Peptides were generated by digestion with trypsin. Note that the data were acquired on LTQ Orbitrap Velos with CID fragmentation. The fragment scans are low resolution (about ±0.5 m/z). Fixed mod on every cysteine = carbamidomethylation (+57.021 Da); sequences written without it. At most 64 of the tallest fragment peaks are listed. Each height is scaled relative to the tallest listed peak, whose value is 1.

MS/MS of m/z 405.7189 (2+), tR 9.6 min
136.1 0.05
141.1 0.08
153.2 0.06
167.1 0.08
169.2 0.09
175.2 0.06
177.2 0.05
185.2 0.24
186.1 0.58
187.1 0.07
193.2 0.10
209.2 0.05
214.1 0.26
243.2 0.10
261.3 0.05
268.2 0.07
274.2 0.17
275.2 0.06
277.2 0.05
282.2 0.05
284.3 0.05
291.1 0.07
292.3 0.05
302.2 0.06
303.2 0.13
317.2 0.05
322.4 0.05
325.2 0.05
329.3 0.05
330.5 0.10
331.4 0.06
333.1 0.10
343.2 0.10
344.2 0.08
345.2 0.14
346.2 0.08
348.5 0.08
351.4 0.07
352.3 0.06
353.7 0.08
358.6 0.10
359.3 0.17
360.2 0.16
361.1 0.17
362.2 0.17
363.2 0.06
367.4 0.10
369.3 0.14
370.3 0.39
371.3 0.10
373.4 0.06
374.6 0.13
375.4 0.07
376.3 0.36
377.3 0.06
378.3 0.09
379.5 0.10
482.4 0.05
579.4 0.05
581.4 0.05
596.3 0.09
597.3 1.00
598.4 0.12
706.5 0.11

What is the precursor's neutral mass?
Neutral mass: 809.423 Da; formula: (m/z − 1.00728) × 2.

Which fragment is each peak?
136.1 -> y1-NH3, 153.2 -> y1, 186.1 -> a2, 214.1 -> b2, 268.2 -> y2, 329.3 -> b3, 482.4 -> y4, 579.4 -> y5-H2O, 597.3 -> y5, 598.4 -> y5 isotope

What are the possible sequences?
NVDTIDK(+6) (0.98)

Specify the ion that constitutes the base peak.
m/z 597.3 is assigned as y5, that is, the last 5 residues (DTIDK), charge 1+.

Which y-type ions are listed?
y1, y2, y4 and y5.

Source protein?
Protein PAL1 (PAL1, Q05518), residues 234 to 240; the same sequence is also encoded elsewhere (other genes: 1).